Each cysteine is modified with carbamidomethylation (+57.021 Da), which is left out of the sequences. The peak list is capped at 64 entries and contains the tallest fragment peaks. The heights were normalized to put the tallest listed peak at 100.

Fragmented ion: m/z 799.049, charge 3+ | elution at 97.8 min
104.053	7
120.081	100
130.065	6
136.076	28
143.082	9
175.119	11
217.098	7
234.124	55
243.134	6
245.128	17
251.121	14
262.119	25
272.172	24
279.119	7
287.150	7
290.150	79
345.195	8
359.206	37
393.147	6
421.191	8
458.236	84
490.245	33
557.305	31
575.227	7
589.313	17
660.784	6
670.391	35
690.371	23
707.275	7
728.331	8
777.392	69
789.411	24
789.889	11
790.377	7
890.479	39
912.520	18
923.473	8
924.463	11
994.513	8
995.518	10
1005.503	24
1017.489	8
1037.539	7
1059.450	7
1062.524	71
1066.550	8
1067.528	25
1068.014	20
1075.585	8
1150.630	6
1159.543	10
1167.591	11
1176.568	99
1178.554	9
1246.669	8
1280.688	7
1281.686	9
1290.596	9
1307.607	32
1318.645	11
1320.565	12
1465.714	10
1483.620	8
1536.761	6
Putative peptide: NFTTGNSHAFGGEYLELVPGER
Reliability: 0.90
Modifications: none
Formula: C106H155N29O35
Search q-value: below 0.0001
Order taken from the database: N1-F2, T3-H8, G11-E13, L15-E16, P19-E21
Peak annotations: 175.119 is y1, 458.236 is y4, 557.305 is y5, 670.391 is y6, 912.520 is y8, 1075.585 is y9, 1318.645 is y12, 1465.714 is y13, 1536.761 is y14, 1067.528 is y20^2+, 262.119 is b2, 1320.565 is b13, 660.784 is b13^2+, 1483.620 is b14, 421.191 is b8-H2O^2+, 1059.450 is b10-H2O, 234.124 is a2, 120.081 is imm F, 136.076 is imm Y
Likely co-fragmented peptide: AAFMNGDLSTVMSPR (2+, m/z 798.87): 143.082 is b2, 272.172 is y2, 290.150 is b3, 359.206 is y3, 490.245 is y4, 589.313 is y5, 777.392 is y7, 890.479 is y8, 1005.503 is y9, 1062.524 is y10, 1176.568 is y11, 1307.607 is y12

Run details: For digestion, trypsin was used. MS2 spectra: HCD, acquired on Orbitrap Exploris 480.